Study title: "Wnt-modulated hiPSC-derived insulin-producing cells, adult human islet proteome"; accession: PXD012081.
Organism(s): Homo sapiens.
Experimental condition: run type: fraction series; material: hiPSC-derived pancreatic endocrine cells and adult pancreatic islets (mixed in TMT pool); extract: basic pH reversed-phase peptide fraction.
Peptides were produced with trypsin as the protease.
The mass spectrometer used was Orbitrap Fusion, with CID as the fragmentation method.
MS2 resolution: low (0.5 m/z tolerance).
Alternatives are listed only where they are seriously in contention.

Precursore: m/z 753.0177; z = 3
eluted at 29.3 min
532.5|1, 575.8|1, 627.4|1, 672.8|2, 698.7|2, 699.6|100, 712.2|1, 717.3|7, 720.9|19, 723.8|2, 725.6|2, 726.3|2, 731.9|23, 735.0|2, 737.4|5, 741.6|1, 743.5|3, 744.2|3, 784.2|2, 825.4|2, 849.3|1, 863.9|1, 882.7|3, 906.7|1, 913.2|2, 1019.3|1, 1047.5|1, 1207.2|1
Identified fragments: b9^2 at 672.8, b10^2 +E at 737.4
Sequences that fit:
- [+229.1629]-C[+57.0215]VNGQC[+57.0215]VC[+57.0215]HEGFM[+15.9949]GK[+229.1629] | 90%
Mods: a TMT 6/10/11-plex tag on the N-terminus, carbamidomethylation on C1, carbamidomethylation on C6, carbamidomethylation on C8, oxidation on M13 and a TMT 6/10/11-plex tag on K15
Molecular formula: C87[13C]8H151N25[15N]2O28S4
Precursor mass error: -0.0 ppm
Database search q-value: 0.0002
Neutral mass: 2256.031 Da